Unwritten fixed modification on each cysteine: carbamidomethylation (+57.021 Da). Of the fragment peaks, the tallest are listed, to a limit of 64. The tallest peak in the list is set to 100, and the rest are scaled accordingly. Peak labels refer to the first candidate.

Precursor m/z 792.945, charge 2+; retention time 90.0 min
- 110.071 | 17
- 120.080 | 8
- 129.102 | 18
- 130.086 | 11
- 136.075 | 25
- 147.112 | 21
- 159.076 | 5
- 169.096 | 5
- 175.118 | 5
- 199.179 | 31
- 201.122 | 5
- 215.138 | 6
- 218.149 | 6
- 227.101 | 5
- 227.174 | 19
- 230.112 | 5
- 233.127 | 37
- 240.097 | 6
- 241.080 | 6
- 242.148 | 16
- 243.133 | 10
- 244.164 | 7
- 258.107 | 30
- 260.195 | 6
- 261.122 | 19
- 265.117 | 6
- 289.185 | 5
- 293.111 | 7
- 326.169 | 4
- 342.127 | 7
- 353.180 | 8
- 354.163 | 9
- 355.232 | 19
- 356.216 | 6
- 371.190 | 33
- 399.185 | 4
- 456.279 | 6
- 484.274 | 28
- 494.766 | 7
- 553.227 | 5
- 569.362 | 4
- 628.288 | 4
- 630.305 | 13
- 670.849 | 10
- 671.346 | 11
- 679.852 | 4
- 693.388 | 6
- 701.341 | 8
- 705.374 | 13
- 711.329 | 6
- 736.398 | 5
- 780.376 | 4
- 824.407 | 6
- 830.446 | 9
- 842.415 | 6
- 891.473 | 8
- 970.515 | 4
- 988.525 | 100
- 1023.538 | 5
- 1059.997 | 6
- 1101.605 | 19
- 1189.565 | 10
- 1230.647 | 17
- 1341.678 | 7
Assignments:
147.11	y_1 +K
260.20	y_2 +L
693.39	y_7
830.45	y_8 +H
1101.61	y_11 +GTL
1230.65	y_12 +E
679.85	y_13²⁺ +Q
736.40	y_14²⁺ +L
227.17	b_2 +LL
355.23	b_3 +Q
484.27	b_4 +E
129.10	y_1-H2O
130.09	y_1-NH3
1341.68	y_13-NH3
670.85	y_13-H2O²⁺
199.18	a_2
456.28	a_4
242.15	int(GAL)
353.18	int(LQE-H2O)
371.19	int(LQE)
110.07	imm(H)
120.08	imm(F)
671.35	y_13-H2O²⁺ 13C
Putative IDs:
- LLQEGTLHFTGGALK	confident
Chemical formula: C72H117N19O21; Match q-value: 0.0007; Species: Sparus aurata; Residues whose order the peaks leave open: G5-L7, F9-A13

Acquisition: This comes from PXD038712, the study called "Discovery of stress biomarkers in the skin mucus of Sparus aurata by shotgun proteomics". The sample was prepared from Sparus aurata. Recorded for this sample: material: skin mucus; treatment: hypoxia. Proteolytic enzyme: trypsin. Recorded on Q Exactive.